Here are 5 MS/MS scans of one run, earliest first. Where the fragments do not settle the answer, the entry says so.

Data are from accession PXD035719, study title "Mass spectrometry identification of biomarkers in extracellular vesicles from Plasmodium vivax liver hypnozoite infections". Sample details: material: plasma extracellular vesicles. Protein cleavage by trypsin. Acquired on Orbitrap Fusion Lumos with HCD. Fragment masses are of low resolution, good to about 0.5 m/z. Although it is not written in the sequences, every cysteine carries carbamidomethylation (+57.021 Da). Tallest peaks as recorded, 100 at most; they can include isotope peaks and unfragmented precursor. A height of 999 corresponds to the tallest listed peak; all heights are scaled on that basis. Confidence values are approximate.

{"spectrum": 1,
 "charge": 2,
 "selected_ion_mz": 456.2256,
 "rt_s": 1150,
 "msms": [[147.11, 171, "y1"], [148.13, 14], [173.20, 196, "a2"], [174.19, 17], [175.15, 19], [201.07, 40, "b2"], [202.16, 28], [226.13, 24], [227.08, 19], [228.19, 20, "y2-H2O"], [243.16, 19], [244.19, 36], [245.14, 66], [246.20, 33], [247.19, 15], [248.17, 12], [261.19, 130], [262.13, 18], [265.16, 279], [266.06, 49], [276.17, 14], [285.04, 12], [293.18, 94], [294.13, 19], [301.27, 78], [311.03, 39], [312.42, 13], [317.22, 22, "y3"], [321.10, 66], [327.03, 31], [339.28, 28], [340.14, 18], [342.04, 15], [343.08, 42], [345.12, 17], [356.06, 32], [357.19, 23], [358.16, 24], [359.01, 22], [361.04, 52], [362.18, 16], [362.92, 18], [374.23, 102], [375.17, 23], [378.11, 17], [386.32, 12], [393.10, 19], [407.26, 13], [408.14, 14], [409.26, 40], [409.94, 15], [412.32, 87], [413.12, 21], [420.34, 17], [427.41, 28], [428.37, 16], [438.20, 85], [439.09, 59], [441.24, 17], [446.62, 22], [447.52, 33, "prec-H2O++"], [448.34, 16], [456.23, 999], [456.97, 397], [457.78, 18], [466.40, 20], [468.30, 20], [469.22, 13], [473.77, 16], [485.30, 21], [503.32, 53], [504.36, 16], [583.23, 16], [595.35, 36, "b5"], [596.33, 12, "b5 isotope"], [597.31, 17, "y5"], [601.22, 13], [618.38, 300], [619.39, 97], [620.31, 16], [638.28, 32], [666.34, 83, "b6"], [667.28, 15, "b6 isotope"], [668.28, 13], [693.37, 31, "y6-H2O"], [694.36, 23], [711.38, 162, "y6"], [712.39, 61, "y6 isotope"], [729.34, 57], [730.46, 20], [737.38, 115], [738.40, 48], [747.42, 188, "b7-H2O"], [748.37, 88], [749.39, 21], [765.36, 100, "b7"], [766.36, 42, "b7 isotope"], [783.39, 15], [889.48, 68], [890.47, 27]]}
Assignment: SLNEEAVK with a sodium ion in place of a proton (+21.982 Da); the site is not settled
Confidence in the match: good

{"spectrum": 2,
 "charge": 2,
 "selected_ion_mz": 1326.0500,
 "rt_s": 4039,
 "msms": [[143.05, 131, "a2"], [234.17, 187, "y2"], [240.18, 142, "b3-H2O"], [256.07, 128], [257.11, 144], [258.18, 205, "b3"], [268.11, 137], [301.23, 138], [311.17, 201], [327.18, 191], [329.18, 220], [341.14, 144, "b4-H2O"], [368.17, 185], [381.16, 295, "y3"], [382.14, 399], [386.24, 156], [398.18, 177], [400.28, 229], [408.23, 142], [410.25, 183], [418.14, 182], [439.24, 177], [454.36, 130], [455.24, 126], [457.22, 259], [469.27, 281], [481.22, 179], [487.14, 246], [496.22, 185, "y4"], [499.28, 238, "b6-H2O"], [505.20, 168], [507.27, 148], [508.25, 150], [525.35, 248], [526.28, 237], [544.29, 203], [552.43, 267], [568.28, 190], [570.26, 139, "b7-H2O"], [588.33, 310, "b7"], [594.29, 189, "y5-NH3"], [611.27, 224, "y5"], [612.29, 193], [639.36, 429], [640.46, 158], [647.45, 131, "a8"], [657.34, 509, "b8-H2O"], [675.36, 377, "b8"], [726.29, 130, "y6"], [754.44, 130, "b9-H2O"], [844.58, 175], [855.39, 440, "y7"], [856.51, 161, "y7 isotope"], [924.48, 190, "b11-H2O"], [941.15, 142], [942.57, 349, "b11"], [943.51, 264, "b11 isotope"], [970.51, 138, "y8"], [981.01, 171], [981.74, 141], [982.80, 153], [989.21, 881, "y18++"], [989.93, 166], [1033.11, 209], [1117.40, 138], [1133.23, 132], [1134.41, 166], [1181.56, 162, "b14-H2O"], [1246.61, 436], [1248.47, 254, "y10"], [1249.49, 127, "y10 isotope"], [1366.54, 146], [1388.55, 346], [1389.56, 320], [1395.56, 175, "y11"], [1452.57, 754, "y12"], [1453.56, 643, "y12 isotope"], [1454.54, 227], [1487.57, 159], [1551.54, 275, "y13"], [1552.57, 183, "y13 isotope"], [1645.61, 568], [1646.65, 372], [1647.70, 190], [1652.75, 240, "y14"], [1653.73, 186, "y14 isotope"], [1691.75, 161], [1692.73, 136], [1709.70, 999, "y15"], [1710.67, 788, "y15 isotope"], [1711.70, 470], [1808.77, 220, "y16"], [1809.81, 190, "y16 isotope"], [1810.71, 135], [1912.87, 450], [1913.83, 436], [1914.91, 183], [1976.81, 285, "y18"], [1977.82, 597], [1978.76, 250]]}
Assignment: GISTSAASPAVGTVGM(+15.99)DM(+31.99)DEDDDFSK
Confidence in the match: good

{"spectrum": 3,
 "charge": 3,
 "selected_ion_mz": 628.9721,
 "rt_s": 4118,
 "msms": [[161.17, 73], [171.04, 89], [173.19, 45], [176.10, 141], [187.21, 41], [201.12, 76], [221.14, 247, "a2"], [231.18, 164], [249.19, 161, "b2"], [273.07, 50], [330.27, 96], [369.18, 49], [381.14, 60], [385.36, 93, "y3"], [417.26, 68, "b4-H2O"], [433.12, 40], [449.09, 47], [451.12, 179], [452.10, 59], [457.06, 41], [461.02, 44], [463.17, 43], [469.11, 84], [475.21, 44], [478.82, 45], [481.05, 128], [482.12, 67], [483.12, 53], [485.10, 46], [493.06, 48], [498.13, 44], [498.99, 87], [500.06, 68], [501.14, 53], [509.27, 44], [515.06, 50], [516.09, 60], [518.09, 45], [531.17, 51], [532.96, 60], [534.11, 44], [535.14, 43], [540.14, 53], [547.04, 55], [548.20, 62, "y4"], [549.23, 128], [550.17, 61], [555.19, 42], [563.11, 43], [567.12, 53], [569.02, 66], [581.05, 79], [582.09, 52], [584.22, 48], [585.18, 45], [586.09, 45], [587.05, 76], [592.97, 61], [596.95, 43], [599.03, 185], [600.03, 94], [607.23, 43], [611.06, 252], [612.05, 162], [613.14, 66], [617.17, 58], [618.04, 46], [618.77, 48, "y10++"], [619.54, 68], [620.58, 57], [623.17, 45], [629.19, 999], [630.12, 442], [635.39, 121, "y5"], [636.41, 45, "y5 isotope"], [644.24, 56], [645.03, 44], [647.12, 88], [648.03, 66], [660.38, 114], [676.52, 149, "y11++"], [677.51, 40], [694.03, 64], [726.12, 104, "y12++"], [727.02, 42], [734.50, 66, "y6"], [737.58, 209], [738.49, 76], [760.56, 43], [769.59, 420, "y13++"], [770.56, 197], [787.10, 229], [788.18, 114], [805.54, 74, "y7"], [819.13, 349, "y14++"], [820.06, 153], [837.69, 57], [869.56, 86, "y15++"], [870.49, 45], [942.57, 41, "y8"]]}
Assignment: FTVSVDM(+31.99)MHAVSYPLR
Confidence in the match: tentative
Other possibilities: FTVSVDMM(+31.99)HAVSYPLR (tentative)
The site of the modification is ambiguous.

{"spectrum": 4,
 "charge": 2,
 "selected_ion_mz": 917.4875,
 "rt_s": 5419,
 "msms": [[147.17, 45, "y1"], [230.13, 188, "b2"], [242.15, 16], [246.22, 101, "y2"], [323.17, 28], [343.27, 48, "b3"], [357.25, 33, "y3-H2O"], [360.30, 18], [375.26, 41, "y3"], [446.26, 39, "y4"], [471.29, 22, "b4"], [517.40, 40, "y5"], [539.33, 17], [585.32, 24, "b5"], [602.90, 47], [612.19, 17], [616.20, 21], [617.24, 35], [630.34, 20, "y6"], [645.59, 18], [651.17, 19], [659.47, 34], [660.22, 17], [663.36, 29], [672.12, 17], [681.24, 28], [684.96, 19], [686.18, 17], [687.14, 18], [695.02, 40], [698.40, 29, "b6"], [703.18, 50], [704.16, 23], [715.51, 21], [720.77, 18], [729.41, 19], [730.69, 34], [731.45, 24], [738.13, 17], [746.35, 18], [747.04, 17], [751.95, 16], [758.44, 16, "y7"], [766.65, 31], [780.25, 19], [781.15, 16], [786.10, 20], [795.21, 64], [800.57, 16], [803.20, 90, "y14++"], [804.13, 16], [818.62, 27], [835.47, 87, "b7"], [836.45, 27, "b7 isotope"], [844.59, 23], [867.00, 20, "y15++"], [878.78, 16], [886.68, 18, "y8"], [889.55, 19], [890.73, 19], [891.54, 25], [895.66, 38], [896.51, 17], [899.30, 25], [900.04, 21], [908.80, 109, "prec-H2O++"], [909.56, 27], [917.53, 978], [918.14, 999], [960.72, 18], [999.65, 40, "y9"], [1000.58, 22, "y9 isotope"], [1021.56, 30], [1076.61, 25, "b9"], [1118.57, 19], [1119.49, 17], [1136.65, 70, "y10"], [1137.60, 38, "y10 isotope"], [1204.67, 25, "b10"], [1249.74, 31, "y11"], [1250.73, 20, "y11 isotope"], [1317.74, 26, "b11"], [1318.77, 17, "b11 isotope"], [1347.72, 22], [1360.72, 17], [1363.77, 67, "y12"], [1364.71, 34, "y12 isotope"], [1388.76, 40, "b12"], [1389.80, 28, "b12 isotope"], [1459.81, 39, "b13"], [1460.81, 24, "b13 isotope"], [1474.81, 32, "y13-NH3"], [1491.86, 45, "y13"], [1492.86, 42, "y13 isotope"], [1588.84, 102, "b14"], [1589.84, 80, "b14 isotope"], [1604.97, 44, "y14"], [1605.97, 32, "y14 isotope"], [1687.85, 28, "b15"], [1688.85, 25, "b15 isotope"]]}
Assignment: TQIQNIDIQQLAAEVK and a sodium ion in place of a proton (+21.982 Da), position not fixed by the fragments
Confidence in the match: good

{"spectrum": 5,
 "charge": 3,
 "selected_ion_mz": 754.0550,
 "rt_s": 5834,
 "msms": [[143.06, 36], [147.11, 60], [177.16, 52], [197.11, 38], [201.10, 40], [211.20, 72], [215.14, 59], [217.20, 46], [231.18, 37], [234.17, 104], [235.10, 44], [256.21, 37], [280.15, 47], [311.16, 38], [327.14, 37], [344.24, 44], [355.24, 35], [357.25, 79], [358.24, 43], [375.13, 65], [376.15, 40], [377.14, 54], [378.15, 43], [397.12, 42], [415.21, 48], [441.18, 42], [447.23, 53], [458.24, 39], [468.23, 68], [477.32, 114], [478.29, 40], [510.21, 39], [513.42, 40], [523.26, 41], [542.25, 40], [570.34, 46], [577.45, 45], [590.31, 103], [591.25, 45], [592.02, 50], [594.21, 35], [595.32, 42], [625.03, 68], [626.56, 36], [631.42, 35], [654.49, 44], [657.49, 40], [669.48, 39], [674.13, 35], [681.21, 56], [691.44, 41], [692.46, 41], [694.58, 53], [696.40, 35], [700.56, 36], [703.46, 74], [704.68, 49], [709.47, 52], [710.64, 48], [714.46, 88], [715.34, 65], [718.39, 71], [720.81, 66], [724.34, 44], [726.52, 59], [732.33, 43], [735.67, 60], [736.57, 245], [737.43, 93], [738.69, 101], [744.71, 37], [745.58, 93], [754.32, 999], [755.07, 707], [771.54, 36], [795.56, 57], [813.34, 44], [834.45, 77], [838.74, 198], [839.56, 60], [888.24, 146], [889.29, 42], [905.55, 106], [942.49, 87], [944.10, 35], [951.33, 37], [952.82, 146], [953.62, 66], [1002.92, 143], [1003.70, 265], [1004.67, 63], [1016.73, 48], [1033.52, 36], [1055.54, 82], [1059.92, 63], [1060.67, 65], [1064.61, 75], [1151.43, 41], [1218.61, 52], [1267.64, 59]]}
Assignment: unknown